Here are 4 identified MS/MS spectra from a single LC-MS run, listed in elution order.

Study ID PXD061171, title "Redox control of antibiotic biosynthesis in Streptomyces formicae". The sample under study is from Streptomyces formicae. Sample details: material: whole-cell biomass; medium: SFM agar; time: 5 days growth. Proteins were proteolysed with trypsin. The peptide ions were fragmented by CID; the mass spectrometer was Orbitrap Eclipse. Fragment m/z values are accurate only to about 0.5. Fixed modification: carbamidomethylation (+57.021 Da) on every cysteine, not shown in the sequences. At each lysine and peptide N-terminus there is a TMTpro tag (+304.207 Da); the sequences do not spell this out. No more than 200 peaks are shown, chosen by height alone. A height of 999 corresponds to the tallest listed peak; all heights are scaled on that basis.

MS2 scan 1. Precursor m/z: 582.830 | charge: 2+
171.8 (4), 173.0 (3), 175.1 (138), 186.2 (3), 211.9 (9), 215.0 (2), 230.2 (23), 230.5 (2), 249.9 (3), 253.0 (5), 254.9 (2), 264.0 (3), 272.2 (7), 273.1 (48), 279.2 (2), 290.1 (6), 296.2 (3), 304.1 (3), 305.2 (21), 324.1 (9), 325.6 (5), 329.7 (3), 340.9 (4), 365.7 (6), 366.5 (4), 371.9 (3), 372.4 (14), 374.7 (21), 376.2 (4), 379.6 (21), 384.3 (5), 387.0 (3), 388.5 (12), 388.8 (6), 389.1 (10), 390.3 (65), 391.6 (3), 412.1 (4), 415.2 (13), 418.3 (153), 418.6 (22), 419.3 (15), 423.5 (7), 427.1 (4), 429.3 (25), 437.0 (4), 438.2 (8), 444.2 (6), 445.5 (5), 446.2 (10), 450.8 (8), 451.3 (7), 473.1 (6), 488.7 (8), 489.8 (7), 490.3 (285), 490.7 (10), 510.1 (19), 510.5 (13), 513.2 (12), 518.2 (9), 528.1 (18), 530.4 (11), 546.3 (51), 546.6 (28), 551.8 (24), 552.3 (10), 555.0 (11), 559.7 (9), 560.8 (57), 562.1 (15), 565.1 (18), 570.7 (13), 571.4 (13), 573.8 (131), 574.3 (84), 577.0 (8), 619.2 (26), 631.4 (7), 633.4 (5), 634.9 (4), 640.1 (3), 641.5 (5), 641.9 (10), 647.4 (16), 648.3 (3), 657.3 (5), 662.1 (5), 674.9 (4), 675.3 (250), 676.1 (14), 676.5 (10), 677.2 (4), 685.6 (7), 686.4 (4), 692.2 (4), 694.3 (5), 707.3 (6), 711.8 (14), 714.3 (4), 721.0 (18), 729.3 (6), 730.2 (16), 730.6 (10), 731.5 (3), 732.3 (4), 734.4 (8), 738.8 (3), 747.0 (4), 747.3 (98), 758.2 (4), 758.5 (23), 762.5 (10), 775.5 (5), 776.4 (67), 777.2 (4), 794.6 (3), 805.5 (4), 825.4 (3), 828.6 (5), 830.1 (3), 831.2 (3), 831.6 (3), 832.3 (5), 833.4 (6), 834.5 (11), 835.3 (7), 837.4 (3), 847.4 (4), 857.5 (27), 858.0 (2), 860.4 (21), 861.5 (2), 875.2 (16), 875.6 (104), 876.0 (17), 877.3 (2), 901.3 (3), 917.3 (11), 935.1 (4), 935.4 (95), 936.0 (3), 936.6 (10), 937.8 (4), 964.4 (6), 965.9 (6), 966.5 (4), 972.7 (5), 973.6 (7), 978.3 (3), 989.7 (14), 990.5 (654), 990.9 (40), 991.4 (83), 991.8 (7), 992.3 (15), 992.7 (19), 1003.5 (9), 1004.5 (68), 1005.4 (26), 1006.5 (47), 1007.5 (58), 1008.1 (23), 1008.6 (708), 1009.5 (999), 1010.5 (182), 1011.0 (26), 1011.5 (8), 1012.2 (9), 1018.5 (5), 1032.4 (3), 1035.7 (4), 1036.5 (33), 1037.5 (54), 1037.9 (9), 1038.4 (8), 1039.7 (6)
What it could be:
- IQETVDR, probability 95%
Chemical formula: C43[13C]7H86N12[15N]2O17 | Monoisotopic mass: 1163.6471 Da | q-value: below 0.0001 | Order not fixed by the main ion series: none
Ions assigned:
y1: 175.1
y4: 490.3
y5: 619.2
y6: 747.3
b1: 418.3
b2: 546.3
b3: 675.3
b4: 776.4
b5: 875.6
b6: 990.5
y2-NH3: 273.1
b4-H2O: 758.5
b5-H2O: 857.5
a1: 390.3
parent-H2O(2+): 573.8

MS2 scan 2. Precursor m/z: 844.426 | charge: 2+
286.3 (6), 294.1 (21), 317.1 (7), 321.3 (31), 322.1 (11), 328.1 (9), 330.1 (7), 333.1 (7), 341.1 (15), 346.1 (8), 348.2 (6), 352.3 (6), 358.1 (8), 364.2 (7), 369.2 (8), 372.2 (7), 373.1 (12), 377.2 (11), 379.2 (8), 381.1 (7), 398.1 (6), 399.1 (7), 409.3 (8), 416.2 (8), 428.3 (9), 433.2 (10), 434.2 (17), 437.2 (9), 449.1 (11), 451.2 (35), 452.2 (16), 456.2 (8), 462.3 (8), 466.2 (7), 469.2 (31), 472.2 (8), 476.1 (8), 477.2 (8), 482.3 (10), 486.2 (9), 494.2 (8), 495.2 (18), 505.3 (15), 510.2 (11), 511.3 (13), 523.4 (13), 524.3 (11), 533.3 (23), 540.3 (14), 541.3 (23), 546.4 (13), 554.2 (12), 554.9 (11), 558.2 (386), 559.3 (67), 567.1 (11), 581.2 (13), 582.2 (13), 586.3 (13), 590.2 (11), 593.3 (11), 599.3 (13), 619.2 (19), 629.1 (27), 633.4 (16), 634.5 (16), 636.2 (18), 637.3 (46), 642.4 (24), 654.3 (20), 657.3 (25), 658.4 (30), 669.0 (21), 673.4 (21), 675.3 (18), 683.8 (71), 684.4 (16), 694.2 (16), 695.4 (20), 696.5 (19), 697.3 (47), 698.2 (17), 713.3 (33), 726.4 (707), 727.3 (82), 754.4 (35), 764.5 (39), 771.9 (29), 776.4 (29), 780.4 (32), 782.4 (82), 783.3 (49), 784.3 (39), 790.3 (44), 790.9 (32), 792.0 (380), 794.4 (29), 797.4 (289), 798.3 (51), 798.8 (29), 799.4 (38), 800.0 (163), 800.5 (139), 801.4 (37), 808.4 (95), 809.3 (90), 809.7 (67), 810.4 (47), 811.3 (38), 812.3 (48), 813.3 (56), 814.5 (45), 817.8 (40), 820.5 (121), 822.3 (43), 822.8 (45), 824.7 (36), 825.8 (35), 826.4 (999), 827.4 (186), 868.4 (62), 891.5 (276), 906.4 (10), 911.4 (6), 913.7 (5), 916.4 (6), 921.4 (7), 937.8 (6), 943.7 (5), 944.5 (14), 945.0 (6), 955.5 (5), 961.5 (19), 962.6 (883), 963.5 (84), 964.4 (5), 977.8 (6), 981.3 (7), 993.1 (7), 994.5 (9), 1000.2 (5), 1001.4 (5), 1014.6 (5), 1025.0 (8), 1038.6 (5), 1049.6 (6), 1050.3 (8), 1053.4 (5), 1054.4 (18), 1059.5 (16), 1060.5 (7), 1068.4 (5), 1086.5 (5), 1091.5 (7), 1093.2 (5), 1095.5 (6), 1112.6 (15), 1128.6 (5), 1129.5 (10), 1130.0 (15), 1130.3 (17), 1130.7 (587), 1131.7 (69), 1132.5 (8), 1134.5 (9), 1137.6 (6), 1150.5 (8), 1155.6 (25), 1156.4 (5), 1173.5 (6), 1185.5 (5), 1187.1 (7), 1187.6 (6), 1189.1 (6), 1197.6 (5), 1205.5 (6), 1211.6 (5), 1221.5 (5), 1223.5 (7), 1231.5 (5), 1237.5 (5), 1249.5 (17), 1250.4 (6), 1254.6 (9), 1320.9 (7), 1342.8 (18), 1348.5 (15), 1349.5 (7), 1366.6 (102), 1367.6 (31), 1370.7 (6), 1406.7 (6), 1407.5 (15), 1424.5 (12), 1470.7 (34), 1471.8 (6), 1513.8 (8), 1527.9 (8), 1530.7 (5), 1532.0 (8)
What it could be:
- EVTDAAAPAPDQQA, probability 99%
Chemical formula: C65[13C]7H115N17[15N]2O27 | Monoisotopic mass: 1686.8385 Da | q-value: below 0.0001 | Order not fixed by the main ion series: E1-V2, T3-A5, P8-A9, P10-Q12, Q13-A14
Ions assigned:
y5: 558.2
y7: 726.4
y8: 797.4
y9: 868.4
y12: 1155.6
b2: 533.3
b5: 820.5
b6: 891.5
b7: 962.6
b9: 1130.7
b12: 1470.7
y5-NH3: 541.3
y8-NH3: 780.4
y5+i: 559.3
y7+i: 727.3
y8+i: 798.3
b7+i: 963.5
b9+i: 1131.7
b12+i: 1471.8

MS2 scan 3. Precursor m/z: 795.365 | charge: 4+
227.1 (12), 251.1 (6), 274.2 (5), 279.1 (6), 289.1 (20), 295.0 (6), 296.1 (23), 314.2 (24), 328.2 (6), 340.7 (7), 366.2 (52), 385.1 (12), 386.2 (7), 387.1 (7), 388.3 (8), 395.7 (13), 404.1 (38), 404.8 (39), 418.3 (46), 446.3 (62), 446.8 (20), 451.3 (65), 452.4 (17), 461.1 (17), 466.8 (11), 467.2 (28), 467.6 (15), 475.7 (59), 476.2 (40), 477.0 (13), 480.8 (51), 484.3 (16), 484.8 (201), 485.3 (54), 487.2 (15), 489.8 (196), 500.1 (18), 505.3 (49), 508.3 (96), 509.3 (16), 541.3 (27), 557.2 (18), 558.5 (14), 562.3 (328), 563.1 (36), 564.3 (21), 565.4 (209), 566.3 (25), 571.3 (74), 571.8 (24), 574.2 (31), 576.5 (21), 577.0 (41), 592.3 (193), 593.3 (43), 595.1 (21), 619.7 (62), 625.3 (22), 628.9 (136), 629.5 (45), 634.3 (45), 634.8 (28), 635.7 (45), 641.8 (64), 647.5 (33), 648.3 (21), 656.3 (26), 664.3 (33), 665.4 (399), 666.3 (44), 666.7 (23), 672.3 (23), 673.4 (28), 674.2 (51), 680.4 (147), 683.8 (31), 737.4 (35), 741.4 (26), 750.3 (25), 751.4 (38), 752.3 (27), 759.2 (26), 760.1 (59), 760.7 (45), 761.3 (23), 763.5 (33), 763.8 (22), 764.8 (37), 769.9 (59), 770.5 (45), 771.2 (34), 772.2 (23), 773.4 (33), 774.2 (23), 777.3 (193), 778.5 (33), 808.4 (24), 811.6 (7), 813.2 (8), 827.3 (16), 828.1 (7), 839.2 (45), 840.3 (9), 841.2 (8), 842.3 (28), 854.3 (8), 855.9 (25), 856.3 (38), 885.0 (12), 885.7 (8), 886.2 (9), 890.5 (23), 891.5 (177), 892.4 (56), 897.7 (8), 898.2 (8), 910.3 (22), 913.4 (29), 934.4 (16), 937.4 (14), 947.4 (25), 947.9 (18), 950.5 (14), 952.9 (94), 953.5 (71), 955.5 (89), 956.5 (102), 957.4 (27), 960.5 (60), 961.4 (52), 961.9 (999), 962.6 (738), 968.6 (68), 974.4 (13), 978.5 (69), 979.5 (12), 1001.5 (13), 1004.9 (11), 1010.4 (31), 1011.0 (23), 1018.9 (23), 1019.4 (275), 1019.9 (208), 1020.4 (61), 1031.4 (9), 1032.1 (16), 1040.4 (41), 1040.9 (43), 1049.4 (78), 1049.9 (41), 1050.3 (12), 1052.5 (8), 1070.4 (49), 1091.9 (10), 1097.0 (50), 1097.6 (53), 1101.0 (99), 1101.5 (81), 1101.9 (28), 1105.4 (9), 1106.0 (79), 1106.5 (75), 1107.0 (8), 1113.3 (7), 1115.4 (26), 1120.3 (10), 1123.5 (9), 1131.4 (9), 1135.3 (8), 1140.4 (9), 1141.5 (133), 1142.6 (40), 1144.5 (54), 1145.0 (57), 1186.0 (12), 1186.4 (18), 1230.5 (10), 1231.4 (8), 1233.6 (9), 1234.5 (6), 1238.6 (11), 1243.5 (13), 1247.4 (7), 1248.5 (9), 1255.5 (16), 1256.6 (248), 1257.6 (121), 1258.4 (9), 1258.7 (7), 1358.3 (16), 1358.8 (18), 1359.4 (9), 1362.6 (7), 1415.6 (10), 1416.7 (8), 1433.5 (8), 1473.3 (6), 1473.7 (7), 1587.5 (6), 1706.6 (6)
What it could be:
- LSCPESYDPDGDGDVDAICQDGGK, probability 99%
Chemical formula: C119[13C]14H206N30[15N]4O51S2 | Monoisotopic mass: 3177.4364 Da | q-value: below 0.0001 | Order not fixed by the main ion series: P4-E5, P9-D10, G11-D12, G13-V15, D16-A17
Ions assigned:
y1: 451.3
y2: 508.3
y3: 565.4
y4: 680.4
y5: 808.4
y6: 968.6
y6(2+): 484.8
y12(2+): 769.9
y14(2+): 855.9
y16(2+): 961.9
y17(2+): 1019.4
y18(2+): 1101.0
y19(2+): 1144.5
b1: 418.3
b2: 505.3
b3: 665.4
b5: 891.5
b6: 978.5
b6(2+): 489.8
b7: 1141.5
b8: 1256.6
b8(2+): 628.9
b15(2+): 956.5
b17(2+): 1049.4
b18(2+): 1106.0
y16-H2O(2+): 952.9
b6-H2O: 960.5
b7-H2O(2+): 562.3
y1+i: 452.4
y2+i: 509.3
y3+i: 566.3
b3+i: 666.3
b5+i: 892.4
b6+i: 979.5
b7+i: 1142.6

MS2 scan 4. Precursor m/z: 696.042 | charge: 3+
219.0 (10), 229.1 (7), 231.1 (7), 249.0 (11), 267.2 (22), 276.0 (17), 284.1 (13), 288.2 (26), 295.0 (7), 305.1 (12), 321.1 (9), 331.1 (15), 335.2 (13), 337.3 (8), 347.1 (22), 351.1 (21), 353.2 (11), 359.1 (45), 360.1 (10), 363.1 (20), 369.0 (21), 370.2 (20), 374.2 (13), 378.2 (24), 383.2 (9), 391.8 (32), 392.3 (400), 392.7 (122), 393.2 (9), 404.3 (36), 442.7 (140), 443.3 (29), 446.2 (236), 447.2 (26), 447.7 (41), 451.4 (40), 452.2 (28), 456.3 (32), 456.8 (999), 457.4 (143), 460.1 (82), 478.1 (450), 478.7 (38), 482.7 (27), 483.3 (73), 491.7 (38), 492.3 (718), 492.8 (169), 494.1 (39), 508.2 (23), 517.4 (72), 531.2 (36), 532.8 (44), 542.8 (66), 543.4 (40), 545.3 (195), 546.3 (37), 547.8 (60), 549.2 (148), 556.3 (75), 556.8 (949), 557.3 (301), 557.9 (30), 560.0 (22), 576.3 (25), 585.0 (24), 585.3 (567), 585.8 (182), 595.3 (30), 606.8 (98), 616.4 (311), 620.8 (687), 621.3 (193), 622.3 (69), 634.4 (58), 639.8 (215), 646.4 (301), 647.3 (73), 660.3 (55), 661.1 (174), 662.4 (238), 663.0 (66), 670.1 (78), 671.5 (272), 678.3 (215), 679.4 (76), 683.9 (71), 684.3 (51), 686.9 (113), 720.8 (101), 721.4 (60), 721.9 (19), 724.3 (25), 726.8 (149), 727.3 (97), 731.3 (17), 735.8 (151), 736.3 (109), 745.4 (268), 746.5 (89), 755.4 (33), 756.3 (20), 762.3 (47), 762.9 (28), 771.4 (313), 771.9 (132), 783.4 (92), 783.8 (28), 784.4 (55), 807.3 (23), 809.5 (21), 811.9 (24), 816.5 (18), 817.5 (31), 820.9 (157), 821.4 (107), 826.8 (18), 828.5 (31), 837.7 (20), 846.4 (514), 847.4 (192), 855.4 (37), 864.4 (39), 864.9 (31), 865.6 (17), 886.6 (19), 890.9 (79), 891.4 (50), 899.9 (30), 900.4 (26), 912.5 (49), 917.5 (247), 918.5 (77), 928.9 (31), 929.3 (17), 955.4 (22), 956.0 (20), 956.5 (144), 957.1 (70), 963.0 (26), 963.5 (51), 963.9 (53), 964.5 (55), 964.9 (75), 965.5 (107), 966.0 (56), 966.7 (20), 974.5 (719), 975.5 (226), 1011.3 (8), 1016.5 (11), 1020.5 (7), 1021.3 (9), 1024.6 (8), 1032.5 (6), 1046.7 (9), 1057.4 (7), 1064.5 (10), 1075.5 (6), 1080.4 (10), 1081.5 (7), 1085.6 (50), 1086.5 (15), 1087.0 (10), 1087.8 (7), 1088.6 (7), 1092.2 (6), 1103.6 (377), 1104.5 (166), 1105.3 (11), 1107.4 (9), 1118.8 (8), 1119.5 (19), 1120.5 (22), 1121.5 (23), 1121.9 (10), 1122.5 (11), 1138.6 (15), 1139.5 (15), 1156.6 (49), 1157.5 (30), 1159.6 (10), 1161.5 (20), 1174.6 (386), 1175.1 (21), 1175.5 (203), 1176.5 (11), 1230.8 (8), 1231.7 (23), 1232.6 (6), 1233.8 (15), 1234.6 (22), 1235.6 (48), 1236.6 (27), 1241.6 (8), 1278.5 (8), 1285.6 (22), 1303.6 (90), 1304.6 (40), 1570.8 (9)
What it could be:
- VIEHEAEGATEAVSALR, probability 99%
Chemical formula: C83[13C]7H149N23[15N]2O31 | Monoisotopic mass: 2085.1027 Da | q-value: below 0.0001 | Order not fixed by the main ion series: L16-R17
Ions assigned:
y2: 288.2
y3: 359.1
y4: 446.2
y5: 545.3
y6: 616.4
y7: 745.4
y8: 846.4
y9: 917.5
y10: 974.5
y11: 1103.6
y12: 1174.6
y13: 1303.6
y14(2+): 720.8
b1: 404.3
b2: 517.4
b3: 646.4
b4: 783.4
b4(2+): 392.3
b5: 912.5
b5(2+): 456.8
b6(2+): 492.3
b7(2+): 556.8
b8(2+): 585.3
b9(2+): 620.8
b10(2+): 671.5
b11(2+): 735.8
b12(2+): 771.4
b13(2+): 820.9
b14(2+): 864.4
b15(2+): 899.9
b6-H2O: 965.5
b10-H2O(2+): 662.4
b11-H2O(2+): 726.8
b16(2+) or y10-H2O: 956.5
y3+i: 360.1
y4+i: 447.2
y5+i: 546.3
b3+i: 647.3
y7+i: 746.5
y8+i: 847.4
y9+i: 918.5
y10+i: 975.5
y11+i: 1104.5
y13+i: 1304.6